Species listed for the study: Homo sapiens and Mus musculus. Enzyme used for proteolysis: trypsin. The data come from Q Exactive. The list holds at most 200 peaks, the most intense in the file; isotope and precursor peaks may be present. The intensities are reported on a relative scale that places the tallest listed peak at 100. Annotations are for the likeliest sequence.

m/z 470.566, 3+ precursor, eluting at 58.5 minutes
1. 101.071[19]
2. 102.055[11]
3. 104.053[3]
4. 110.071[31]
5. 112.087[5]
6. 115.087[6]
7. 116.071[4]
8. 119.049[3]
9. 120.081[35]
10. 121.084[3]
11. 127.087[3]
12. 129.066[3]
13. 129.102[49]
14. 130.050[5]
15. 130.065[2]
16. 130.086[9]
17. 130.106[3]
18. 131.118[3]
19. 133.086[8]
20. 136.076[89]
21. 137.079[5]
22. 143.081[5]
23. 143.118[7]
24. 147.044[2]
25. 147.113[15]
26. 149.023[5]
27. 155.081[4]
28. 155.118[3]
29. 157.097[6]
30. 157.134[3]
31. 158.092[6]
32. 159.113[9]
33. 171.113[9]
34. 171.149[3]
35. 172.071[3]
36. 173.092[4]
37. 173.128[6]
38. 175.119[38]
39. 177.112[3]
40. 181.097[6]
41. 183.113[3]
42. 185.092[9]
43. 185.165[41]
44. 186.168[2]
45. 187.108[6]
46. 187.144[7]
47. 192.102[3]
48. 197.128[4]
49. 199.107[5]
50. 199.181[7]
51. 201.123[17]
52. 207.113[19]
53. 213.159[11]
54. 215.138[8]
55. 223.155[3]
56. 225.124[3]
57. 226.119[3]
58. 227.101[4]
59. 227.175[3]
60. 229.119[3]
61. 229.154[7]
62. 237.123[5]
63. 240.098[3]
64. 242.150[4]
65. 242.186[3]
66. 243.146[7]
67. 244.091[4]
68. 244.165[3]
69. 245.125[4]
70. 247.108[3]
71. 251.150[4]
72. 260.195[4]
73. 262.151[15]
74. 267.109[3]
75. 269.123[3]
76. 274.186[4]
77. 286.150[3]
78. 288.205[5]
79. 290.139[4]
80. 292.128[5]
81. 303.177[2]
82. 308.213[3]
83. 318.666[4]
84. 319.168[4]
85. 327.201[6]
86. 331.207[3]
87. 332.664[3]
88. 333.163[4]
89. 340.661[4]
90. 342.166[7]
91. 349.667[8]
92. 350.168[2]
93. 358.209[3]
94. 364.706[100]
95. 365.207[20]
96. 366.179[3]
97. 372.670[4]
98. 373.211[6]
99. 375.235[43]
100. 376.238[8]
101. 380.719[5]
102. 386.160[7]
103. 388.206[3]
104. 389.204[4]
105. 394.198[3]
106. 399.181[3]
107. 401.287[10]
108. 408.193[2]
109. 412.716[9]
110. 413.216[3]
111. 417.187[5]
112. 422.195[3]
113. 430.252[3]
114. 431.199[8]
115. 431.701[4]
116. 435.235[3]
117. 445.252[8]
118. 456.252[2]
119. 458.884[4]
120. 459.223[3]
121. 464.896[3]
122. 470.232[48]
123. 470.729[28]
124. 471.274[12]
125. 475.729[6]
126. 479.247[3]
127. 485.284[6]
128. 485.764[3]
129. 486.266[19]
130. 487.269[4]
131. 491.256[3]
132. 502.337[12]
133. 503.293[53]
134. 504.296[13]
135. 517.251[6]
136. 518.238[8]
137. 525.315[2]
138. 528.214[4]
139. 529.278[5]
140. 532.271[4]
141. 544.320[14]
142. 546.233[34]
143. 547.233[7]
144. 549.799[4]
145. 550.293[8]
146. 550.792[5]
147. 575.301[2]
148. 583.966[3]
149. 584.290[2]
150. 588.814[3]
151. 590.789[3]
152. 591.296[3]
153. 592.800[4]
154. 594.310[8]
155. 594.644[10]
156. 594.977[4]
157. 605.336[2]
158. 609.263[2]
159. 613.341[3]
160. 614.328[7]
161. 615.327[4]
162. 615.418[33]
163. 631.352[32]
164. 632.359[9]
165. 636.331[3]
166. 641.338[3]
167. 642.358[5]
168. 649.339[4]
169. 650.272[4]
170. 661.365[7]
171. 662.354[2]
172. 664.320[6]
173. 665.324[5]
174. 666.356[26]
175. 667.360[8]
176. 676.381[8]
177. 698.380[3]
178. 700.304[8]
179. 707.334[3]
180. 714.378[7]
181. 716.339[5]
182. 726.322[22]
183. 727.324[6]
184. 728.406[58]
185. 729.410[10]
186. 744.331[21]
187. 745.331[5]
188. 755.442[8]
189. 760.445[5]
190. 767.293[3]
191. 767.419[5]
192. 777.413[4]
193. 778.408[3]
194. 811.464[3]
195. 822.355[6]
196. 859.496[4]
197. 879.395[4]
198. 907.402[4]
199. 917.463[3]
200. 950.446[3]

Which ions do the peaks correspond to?
175.119: y1 +R
262.151: y2 +S
375.235: y3 +L
503.293: y4 +Q
666.356: y5 +Y
286.150: b2 +ER
417.187: b3 +M
546.233: b4 +E
744.331: b6 +PT
372.670: b6^2
907.402: b7 +Y
158.092: y1-NH3
245.125: y2-NH3
358.209: y3-NH3
485.284: y4-H2O
486.266: y4-NH3
243.146: y4-H2O^2
269.123: b2-NH3
399.181: b3-H2O
726.322: b6-H2O
102.055: a1
518.238: a4
716.339: a6
101.071: imm(Q)
104.053: imm(M)
112.087: imm(R-NH3)
136.076: imm(Y)
137.079: imm(Y) iso1
376.238: y3 iso1
487.269: y4-NH3 iso1
504.296: y4 iso1
547.233: b4 iso1
667.360: y5 iso1
727.324: b6-H2O iso1
745.331: b6 iso1

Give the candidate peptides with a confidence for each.
ERMEPTYQLSR, 99%
Further peaks fit a co-eluting peptide: LVPSVNGVR, 2+, precursor 470.78. Ions: b2 213.159, y2 274.186, y3 331.207, y4 445.252, y5 544.320, y6 631.352, y7 728.406